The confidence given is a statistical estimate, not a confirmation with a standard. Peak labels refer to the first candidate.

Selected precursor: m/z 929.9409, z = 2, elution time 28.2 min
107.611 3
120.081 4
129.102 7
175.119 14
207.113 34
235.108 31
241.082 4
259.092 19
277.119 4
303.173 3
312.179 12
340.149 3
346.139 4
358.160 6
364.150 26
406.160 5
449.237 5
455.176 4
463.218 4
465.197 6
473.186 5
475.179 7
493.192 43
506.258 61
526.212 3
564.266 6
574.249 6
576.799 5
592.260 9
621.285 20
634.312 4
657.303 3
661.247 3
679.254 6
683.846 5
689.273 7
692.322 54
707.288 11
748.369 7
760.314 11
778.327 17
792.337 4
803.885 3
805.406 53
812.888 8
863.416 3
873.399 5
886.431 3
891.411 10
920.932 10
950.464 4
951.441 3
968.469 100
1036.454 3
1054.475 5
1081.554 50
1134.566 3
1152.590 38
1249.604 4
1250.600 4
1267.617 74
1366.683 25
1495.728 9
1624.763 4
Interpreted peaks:
y1 +R 175.12
y2 +H 312.18
y3 +H 449.24
y4 +G 506.26
y5 +D 621.29
y6 +A 692.32
y7 +I 805.41
y8 +Y 968.47
y9 +L 1081.55
y10 +A 1152.59
y10^2 576.80
y11 +D 1267.62
y11^2 634.31
y12 +V 1366.68
y12^2 683.85
y13 +E 1495.73
y13^2 748.37
y14 +E 1624.76
y14^2 812.89
y15^2 +F 886.43
b2 +SF 235.11
b3 +E 364.15
b4 +E 493.19
b5 +V 592.26
b6 +D 707.29
b7 +A 778.33
b8 +L 891.41
b9 +Y 1054.48
y8-H2O 950.46
y8-NH3 951.44
y11-H2O 1249.60
y11-NH3 1250.60
y14-H2O^2 803.89
b3-H2O 346.14
b4-H2O 475.18
b5-H2O 574.25
b6-H2O 689.27
b7-H2O 760.31
b8-H2O 873.40
b9-H2O 1036.45
a2 207.11
a4 465.20
a5 564.27
a8 863.42
precursor-H2O^2 920.93
int(EE-H2O) 241.08
int(EE) 259.09
int(FE) 277.12
int(EEV-H2O) 340.15
int(EEV) 358.16
int(FEE) 406.16
int(DALY) 463.22
int(EEVD) 473.19
Imm-F 120.08
Leading candidate: SFEEVDALYIADGHHR [firm, 99%]
Modified residues: none
Elemental formula: C82H119N23O27
Calculated monoisotopic mass: 1857.8646 Da
Bonds covered: 15 of 15
Measured neutral mass: 1857.867 Da
Residues the ladder does not order: none

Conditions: This sample is of Akkermansia muciniphila ATCC BAA-835 origin. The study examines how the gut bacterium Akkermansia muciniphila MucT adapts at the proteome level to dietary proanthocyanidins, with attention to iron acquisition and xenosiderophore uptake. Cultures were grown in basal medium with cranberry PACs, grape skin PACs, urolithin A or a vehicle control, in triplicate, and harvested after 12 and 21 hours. The sample: strain: MucT (ATCC BAA-835); material: cells; medium: basal medium; treatment: vehicle control; time: 21 h. The digesting enzyme was trypsin. MS/MS on Orbitrap Exploris 480, fragmentation by HCD.